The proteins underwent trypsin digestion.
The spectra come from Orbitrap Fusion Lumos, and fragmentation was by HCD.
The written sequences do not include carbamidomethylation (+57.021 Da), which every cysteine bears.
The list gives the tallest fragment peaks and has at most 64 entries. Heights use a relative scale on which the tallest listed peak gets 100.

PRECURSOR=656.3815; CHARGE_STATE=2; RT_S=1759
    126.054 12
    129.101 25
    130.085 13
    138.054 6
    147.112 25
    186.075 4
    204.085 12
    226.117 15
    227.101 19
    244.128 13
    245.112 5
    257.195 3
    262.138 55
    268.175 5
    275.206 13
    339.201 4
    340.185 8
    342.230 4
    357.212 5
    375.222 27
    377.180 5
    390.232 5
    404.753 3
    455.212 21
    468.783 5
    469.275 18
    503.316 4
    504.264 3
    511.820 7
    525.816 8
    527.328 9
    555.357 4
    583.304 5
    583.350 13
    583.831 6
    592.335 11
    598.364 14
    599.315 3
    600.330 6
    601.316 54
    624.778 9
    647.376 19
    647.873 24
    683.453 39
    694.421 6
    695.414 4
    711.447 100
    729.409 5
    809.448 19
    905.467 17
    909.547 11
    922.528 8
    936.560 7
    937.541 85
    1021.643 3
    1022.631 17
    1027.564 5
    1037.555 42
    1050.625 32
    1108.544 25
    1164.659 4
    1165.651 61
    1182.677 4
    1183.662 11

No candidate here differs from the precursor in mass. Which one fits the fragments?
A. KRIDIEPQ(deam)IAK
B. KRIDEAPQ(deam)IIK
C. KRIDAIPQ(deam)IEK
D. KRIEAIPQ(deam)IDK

Choose D, KRIEAIPQ(deam)IDK. Looking at matched b and y ions, we get 5 for A, 5 for B, 5 for C and 17 for D.

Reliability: 0.99
Annotation: y1 (147.112); y2 (262.138); y3 (375.222); y4 (504.264); y5 (601.316); y9 (1027.564); y10 (1183.662); y10++ (592.335); b4 (527.328); b5 (598.364); b6 (711.447); b7++ (404.753); b8 (937.541); b8++ (469.275); b9 (1050.625); b9++ (525.816); b10 (1165.651); y1-H2O (129.101); y1-NH3 (130.085); y2-H2O (244.128); y2-NH3 (245.112); y3-H2O (357.212); y5-H2O (583.304); b2-NH3 (268.175); b6-NH3 (694.421); a6 (683.453); a8 (909.547); a9 (1022.631); precursor-H2O++ (647.376); precursor-NH3++ (647.873); PQ(deam) internal (227.101); IPQ(deam) internal (340.185); PQ(deam)ID internal (455.212)